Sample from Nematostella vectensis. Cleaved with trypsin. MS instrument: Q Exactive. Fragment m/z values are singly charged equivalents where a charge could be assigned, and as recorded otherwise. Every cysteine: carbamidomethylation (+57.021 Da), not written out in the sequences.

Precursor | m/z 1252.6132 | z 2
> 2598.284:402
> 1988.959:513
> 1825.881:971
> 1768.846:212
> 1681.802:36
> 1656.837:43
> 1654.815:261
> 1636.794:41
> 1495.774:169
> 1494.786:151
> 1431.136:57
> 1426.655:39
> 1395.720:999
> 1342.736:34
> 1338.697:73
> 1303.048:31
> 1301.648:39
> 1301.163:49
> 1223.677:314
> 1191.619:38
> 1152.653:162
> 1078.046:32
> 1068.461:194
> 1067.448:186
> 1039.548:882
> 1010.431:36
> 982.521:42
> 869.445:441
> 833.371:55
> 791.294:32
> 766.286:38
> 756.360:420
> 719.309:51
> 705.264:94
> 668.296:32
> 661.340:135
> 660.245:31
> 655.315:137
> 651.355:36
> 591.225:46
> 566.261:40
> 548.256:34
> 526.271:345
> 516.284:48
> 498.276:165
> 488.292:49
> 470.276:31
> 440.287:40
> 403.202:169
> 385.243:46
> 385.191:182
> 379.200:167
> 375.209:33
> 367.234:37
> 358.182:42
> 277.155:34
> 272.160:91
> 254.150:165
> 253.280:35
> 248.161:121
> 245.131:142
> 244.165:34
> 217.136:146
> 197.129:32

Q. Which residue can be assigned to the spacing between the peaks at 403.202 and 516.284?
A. Spacing 113.082 -> leucine or isoleucine (L/I), residue mass 113.084.

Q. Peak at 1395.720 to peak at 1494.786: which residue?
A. The observed gap, 99.066, agrees with the residue mass of valine (V), 99.068.

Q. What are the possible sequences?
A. MLGTLYGNCVGDAIGLLTEFMTK (99%)

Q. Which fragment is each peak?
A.
y13+	1395.720
y17+	1825.881
y9+	1039.548
y18+	1988.959
y7+	869.445
y6+	756.360
y4+	526.271
y11+	1223.677
y15+	1654.815
y16+	1768.846
b4-H2O+	385.191
b4+	403.202
y3+	379.200
b5-H2O+	498.276
LGT-H2O internal	254.150
y14+	1494.786
a2+	217.136
b2+	245.131
y5+	655.315
b6-H2O+	661.340
y2+	248.161
LGT internal	272.160
y12+	1338.697
a5+	488.292
b5+	516.284
LGTL internal	385.243
y8+	982.521
y15-H2O+	1636.794
b9+	1010.431
LY internal	277.155
a4+	375.209

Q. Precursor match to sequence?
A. Compared with the calculated m/z (1252.6153), the error amounts to -1.7 ppm.

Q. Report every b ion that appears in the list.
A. b2, b4, b5 and b9.

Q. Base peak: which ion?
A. At m/z 1395.720: y13+, corresponding to the last 13 residues (GDAIGLLTEFMTK), charge 1+.